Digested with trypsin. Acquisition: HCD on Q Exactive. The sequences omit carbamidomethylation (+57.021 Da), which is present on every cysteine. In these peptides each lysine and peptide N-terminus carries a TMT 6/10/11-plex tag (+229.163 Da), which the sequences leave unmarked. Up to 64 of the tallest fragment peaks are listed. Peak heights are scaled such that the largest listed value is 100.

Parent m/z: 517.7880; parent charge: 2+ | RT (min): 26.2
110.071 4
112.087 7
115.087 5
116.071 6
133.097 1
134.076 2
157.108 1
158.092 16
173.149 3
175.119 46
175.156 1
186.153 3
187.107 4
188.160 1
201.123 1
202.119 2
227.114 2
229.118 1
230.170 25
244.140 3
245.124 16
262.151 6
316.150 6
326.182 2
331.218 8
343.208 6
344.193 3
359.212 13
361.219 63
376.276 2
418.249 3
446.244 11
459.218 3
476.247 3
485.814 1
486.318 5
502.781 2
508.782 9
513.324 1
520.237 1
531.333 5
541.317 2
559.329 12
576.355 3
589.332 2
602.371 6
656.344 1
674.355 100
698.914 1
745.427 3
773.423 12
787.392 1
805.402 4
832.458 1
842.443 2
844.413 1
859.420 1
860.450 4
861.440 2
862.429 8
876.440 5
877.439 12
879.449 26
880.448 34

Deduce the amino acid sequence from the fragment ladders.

The uncharged mass of the precursor at m/z 517.7880 (2+) is 1033.561 Da.

With water plus a proton (19.018) as the starting point, the y ladder from the C-terminus reads:
y1 175.119: +156.101 = R
y2 262.151: +87.032 = S
y3 361.219: +99.068 = V
y4 476.247: +115.028 = D
y5 589.332: +113.085 = L/I
Gap between the last y ion and the whole peptide (MH+): 445.24 = perhaps D + T, or E + S, after taking off the terminal +229.16 (order unknown)

The b-ion series, read from the N-terminus, with a start of 1.007 (one proton):
b1 359.212: +358.205 = E with the terminal +229.16
b2 446.244: +87.032 = S
b3 559.329: +113.085 = L/I
b4 674.355: +115.026 = D
b5 773.423: +99.068 = V
b6 860.450: +87.027 = S
Beyond the last b ion, up to the whole peptide (MH+, less water): 156.11 = R

The matched peptide is ESLDVSR, calculated mass 1033.561 Da. The mass differences alone cannot distinguish L from I.

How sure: secure, 99%
Peak annotations: {"112.087": "imm. R-17", "157.108": "y1-18", "158.092": "y1-17", "175.119": "y1", "187.107": "int(VS)", "201.123": "int(SL)", "229.118": "int(LD)", "230.170": "intact tag", "244.140": "y2-18", "245.124": "y2-17", "262.151": "y2", "316.150": "int(SLD)", "331.218": "a1", "343.208": "y3-18", "344.193": "y3-17", "359.212": "b1", "361.219": "y3", "418.249": "a2", "446.244": "b2", "459.218": "y4-17", "476.247": "y4", "508.782": "precursor-18^2", "531.333": "a3", "541.317": "b3-18", "559.329": "b3", "589.332": "y5", "656.344": "b4-18", "674.355": "b4", "745.427": "a5", "773.423": "b5", "832.458": "a6", "842.443": "b6-18", "860.450": "b6"}